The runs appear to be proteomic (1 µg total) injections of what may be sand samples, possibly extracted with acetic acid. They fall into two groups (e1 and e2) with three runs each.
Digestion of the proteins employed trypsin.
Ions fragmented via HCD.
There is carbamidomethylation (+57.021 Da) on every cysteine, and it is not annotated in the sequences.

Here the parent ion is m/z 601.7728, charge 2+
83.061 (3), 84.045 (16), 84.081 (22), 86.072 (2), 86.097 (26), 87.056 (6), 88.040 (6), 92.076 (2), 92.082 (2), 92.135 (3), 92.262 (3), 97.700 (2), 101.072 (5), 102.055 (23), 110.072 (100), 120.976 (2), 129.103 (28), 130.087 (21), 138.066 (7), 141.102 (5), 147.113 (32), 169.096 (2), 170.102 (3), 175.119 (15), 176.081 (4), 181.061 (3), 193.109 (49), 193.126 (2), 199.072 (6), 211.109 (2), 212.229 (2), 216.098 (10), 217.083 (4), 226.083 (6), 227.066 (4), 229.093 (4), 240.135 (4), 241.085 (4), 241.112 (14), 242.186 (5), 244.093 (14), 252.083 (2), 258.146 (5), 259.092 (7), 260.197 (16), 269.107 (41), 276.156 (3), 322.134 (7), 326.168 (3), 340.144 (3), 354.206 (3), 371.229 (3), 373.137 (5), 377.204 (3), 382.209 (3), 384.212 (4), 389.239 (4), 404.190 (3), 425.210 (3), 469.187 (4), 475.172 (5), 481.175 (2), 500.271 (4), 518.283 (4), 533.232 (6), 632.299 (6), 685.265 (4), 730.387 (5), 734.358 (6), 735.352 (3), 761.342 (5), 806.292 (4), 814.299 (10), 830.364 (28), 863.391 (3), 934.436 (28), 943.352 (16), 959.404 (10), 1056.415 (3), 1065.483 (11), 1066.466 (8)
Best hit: HMAESEEELK 0.99
Modifications: none; Molecular formula: C49H79N13O20S; Calculated mass: 1201.5285 Da; Precursor mass error: +2.1 ppm; Explained intensity: 61%; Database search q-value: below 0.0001
Fragment matches: E-H2O immonium = 84.045 | K-NH3 immonium = 84.081 | L/I immonium = 86.097 | E immonium = 102.055 | H immonium = 110.072 | y1-H2O = 129.103 | y1-NH3 = 130.087 | y1 = 147.113 | ES-H2O internal = 199.072 | ES internal = 217.083 | a2 = 241.112 | y2-H2O = 242.186 | EE internal = 259.092 | y2 = 260.197 | b2 = 269.107 | b3-H2O = 322.134 | b3 = 340.144 | y3-H2O = 371.229 | y3 = 389.239 | b4 = 469.187 | y4-H2O = 500.271 | y4 = 518.283 | b6 = 685.265 | y6 = 734.358 | b7 = 814.299 | y7 = 863.391 | y8 = 934.436 | b8 = 943.352 | y9 = 1065.483